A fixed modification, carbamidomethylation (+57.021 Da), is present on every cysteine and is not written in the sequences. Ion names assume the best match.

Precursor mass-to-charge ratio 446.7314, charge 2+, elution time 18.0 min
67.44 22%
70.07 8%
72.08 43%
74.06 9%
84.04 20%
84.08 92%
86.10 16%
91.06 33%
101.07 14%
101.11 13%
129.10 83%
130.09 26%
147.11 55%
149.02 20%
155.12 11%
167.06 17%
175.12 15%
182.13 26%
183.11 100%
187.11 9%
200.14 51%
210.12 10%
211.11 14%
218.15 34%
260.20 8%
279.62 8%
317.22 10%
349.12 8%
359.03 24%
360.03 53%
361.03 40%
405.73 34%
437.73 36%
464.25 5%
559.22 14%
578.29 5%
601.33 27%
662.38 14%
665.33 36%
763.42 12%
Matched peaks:
147.11	y1 +K
218.15	y2 +A
317.22	y3 +V
464.25	y4 +M[Oxidation]
578.29	y5 +N
665.33	y6 +S
129.10	y1-H2O
130.09	y1-NH3
601.33	y6-CH4SO
210.12	b2-H2O
211.11	b2-NH3
559.22	b5-NH3
101.07	a1
200.14	a2
437.73	precursor-H2O²⁺
349.12	int SNM[Oxidation]
72.08	Imm-V
84.04	Imm-Q-NH3
84.08	Imm-K-NH3
101.11	Imm-K
Candidate sequences:
#1 QVSNM[Oxidation]VAK, confident
PTMs: oxidation on M5
Calculated mass: 891.4484 Da
Precursor error: -0.2 ppm
Share of listed intensity explained: 56%
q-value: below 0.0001
Protein match: DNA-dependent protein kinase catalytic subunit (PRKDC, P78527)
Species: Homo sapiens
Residues whose order the peaks leave open: Q1-V2

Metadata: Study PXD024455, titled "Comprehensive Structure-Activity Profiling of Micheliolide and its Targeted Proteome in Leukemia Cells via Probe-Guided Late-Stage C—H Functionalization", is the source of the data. The sample was prepared from Homo sapiens. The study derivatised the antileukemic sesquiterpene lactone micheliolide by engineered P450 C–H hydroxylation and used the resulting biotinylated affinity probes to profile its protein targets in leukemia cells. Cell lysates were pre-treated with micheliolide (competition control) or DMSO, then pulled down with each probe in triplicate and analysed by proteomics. Sample details: strain: M9-ENL1; material: cell lysate; extract: neutravidin pull-down with biotinylated micheliolide probe. The peptides result from digestion with trypsin. The peptide ions were fragmented by HCD; the mass spectrometer was Q Exactive Plus.